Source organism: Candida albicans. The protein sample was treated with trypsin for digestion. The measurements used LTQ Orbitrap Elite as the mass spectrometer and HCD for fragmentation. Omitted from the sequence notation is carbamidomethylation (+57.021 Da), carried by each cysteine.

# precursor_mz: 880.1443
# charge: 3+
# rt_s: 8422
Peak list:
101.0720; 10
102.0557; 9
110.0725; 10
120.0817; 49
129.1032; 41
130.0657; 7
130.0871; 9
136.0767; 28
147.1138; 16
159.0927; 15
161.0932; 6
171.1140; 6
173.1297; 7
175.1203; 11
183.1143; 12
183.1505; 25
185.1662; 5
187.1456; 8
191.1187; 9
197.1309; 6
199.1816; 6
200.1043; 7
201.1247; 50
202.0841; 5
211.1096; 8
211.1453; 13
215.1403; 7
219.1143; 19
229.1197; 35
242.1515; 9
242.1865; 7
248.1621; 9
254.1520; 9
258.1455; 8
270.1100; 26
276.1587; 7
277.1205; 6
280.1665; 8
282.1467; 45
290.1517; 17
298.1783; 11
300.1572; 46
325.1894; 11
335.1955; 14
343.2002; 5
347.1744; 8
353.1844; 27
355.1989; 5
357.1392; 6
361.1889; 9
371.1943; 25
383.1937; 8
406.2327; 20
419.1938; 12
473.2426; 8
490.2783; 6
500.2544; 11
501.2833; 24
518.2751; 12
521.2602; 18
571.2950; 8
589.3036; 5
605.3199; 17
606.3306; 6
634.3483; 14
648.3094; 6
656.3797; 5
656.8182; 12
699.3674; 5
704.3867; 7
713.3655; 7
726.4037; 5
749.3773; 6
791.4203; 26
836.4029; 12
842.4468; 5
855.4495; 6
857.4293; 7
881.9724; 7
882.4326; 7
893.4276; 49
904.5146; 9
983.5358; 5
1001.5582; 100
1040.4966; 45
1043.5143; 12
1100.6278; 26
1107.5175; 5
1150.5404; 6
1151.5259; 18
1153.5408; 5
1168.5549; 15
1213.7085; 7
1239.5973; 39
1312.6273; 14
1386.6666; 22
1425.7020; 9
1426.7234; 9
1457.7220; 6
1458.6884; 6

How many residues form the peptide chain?
Length: 24 residues.

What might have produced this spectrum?
IKEWVDANSPGDLIVPLSVSLEEK (0.99)

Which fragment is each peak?
102.0557 is imm(E); 129.1032 is y1-H2O; 130.0657 is y2-NH3++; 130.0871 is y1-NH3; 147.1138 is y1; 159.0927 is imm(W); 242.1865 is b2; 258.1455 is y2-H2O; 270.1100 is internal-PGD; 276.1587 is y2; 280.1665 is internal-PLS-H2O; 298.1783 is internal-PLS; 383.1937 is internal-PGDL; 501.2833 is y9++; 605.3199 is y5; 648.3094 is b12-NH3++; 656.3797 is b5; 656.8182 is b12++; 704.3867 is y6; 713.3655 is b13++; 791.4203 is y7; 842.4468 is b7; 904.5146 is y8; 983.5358 is y9-H2O; 1001.5582 is y9; 1043.5143 is b9; 1100.6278 is y10; 1213.7085 is y11; 1312.6273 is b12; 1425.7020 is b13

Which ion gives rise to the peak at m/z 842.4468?
The m/z 842.4468 peak is b7, meaning the first 7 residues (IKEWVDA), charge 1+.

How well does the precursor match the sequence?
From the calculated m/z, 880.1373, an error of +7.9 ppm follows.